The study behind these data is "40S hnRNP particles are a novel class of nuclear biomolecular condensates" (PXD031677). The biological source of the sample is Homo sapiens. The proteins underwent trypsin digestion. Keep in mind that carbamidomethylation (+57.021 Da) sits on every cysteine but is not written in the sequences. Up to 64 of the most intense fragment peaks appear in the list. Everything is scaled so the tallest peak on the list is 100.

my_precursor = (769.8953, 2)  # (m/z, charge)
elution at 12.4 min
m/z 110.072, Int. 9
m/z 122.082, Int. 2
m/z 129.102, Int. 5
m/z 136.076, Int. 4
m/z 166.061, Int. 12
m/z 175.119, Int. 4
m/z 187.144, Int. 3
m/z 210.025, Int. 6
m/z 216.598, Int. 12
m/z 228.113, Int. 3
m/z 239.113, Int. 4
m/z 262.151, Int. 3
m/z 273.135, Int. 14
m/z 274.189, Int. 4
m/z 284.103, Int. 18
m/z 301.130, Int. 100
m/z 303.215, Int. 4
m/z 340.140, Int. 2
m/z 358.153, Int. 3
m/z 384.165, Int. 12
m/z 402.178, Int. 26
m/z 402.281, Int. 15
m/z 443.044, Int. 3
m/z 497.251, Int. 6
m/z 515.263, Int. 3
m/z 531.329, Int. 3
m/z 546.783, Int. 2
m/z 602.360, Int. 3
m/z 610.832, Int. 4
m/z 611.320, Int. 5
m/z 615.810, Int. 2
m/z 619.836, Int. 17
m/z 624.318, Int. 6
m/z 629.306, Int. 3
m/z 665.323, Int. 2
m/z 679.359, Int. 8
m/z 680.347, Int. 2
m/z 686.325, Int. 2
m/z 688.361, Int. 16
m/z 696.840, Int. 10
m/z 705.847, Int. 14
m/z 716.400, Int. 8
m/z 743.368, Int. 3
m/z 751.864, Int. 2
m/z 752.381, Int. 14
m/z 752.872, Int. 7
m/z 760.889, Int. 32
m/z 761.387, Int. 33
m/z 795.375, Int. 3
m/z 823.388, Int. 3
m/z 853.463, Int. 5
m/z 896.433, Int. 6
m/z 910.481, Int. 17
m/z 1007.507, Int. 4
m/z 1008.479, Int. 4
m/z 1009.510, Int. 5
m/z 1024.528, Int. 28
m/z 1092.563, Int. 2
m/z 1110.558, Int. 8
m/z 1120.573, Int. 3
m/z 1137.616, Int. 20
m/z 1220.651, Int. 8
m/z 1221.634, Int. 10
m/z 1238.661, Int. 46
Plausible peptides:
1. YHTINGHNAEVRK (99%)
Modifications: none
Molecular formula: C66H103N23O20
Matched intensity: 76%
Bonds covered: 12 of 12
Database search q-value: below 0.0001
Organism: Homo sapiens
Observed mass: 1537.776 Da
Residues whose order the peaks leave open: none
Marked peaks:
  110.072 immonium H
  129.102 y1-H2O+
  136.076 immonium Y
  239.113 int. HT
  273.135 a2+
  301.130 b2+
  303.215 y2+
  384.165 b3-H2O+
  402.178 b3+
  402.281 y3+
  497.251 b4-H2O+
  515.263 b4+
  531.329 y4+
  602.360 y5+
  610.832 y11-H2O++
  611.320 y11-NH3++
  619.836 y11++
  629.306 b5+
  679.359 y12-H2O++
  686.325 b6+
  688.361 y12++
  696.840 b12++
  716.400 y6+
  760.889 p-H2O++
  761.387 p-NH3++
  823.388 b7+
  853.463 y7+
  910.481 y8+
  1007.507 y9-NH3+
  1008.479 b9+
  1024.528 y9+
  1120.573 y10-NH3+
  1137.616 y10+
  1220.651 y11-H2O+
  1221.634 y11-NH3+
  1238.661 y11+